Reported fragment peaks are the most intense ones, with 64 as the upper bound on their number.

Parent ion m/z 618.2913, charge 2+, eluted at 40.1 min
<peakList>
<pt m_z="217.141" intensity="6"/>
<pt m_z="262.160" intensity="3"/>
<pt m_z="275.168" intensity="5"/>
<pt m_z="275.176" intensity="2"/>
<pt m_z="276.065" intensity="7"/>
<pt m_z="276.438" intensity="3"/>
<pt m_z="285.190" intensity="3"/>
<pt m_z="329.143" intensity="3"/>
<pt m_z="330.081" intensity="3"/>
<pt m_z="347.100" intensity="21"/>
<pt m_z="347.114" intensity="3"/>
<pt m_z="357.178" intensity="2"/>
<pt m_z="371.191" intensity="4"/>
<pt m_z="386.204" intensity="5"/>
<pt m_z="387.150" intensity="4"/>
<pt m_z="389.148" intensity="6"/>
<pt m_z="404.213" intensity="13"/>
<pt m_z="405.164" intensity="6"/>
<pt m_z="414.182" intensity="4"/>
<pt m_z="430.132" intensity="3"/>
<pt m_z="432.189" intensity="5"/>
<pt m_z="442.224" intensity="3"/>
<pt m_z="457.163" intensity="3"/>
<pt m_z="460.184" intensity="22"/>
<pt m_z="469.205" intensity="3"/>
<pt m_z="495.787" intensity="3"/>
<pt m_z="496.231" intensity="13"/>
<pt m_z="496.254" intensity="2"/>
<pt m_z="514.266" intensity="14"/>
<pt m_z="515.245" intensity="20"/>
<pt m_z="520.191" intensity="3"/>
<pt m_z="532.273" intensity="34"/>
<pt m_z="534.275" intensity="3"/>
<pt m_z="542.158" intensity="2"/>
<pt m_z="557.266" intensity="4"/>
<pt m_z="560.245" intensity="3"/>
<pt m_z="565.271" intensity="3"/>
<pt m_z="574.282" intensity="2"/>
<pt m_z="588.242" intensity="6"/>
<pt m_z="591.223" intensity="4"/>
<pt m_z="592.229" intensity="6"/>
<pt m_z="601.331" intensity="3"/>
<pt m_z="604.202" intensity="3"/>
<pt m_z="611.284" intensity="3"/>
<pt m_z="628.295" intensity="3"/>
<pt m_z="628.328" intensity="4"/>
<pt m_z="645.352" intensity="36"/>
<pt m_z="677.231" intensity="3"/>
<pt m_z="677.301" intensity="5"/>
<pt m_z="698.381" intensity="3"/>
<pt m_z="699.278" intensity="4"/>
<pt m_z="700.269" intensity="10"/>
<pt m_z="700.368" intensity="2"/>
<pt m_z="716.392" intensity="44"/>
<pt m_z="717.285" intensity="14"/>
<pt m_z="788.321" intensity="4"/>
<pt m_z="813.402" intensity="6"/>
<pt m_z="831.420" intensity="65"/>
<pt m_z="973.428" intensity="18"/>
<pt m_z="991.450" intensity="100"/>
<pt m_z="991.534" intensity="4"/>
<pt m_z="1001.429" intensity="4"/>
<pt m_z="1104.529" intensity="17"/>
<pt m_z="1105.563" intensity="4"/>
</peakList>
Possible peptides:
1. MLC(+57.02)DALQEAGK [99%]
Modifications: carbamidomethylation on C3
Chemical formula: C50H86N14O18S2
Calculated mass: 1234.5686 Da
Share of listed intensity explained: 77%
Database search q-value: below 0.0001
Source protein: Heme-binding protein 2 (A0A8C9XB23)
Location: 145-155
Neutral mass: 1234.568 Da
Order taken from the database: A9-K11
Fragment matches:
217.141 → a2
275.168 → y3
276.065 → int. C(+57.02)D
329.143 → int. QEA
347.100 → int. C(+57.02)DA
371.191 → int. LQE
386.204 → y4-H2O
387.150 → b3-H2O
389.148 → int. LC(+57.02)D
404.213 → y4
405.164 → b3
460.184 → int. LC(+57.02)DA
496.231 → y9++
514.266 → y5-H2O
515.245 → y5-NH3
520.191 → b4
532.273 → y5
591.223 → b5
628.328 → y6-NH3
645.352 → y6
698.381 → y7-H2O
716.392 → y7
813.402 → y8-H2O
831.420 → y8
973.428 → y9-H2O
991.450 → y9
1104.529 → y10

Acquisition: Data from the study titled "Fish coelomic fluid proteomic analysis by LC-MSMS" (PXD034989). Protease for the digest: trypsin. Instrument = timsTOF Pro.